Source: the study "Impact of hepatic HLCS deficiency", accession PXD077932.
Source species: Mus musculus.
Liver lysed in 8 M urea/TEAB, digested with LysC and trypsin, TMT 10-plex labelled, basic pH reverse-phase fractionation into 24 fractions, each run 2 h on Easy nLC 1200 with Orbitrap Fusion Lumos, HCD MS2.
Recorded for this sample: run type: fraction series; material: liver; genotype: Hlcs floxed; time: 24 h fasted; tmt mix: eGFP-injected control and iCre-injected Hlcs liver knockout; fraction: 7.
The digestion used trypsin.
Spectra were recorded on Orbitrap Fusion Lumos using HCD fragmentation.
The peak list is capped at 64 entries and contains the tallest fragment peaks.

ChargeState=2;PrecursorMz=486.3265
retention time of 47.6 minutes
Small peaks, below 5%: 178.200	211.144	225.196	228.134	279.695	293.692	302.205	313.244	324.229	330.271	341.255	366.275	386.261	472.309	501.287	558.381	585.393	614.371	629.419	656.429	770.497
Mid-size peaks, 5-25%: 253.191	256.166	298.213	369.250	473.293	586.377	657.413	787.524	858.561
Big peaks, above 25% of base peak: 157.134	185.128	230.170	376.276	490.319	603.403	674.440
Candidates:
  IALALNK[+229.1629]	0.65
  LALALNK[+229.1629]	0.30
Precursor neutral mass: 970.638 Da
Fragment annotation under the best match: [(157.134, "a2"), (185.128, "b2"), (228.134, "LN internal"), (230.170, "tag ion"), (256.166, "ALA internal"), (298.213, "b3"), (341.255, "a4"), (369.250, "b4"), (376.276, "y1"), (472.309, "y2-H2O"), (473.293, "y2-NH3"), (490.319, "y2"), (585.393, "y3-H2O"), (586.377, "y3-NH3"), (603.403, "y3"), (656.429, "y4-H2O"), (657.413, "y4-NH3"), (674.440, "y4"), (770.497, "y5-NH3"), (787.524, "y5"), (858.561, "y6")]